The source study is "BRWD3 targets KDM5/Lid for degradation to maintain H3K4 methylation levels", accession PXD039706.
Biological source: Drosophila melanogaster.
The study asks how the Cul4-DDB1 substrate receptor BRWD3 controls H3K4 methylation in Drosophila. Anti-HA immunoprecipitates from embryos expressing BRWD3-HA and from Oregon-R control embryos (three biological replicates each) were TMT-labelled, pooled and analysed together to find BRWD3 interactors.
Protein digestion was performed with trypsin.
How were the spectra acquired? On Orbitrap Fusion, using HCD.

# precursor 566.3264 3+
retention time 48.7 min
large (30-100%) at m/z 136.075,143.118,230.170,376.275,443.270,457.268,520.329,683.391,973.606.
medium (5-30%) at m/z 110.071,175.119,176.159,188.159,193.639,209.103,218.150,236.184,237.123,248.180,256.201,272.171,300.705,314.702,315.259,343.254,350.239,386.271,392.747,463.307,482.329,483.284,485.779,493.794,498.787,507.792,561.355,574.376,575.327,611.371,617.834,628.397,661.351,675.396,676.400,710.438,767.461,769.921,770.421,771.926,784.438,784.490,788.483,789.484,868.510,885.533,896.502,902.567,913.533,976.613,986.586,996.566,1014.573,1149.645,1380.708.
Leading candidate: (tmt)-RIEVGETYGSK(tmt)
Certainty: confident
Modified residues: a TMT 6/10/11-plex tag on the N-terminus and a TMT 6/10/11-plex tag on K11; Calculated monoisotopic mass: 1695.9561 Da; Precursor error: +0.7 ppm; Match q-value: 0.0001
Peaks accounted for: 376.275 is y1 +K(tmt), 463.307 is y2 +S, 520.329 is y3 +G, 683.391 is y4 +Y, 784.438 is y5 +T, 386.271 is b1 +(tmt)-R, 193.639 is b1^2, 628.397 is b3 +IE, 314.702 is b3^2, 784.490 is b5 +VG, 392.747 is b5^2, 913.533 is b6 +E, 457.268 is b6^2, 1014.573 is b7 +T, 507.792 is b7^2, 617.834 is b9^2 +YG, 661.351 is b10^2 +S, 482.329 is b2-NH3, 611.371 is b3-NH3, 710.438 is b4-NH3, 767.461 is b5-NH3, 896.502 is b6-NH3, 996.566 is b7-H2O, 498.787 is b7-H2O^2, 885.533 is a6, 986.586 is a7, 136.075 is imm. Y, 230.170 is whole tag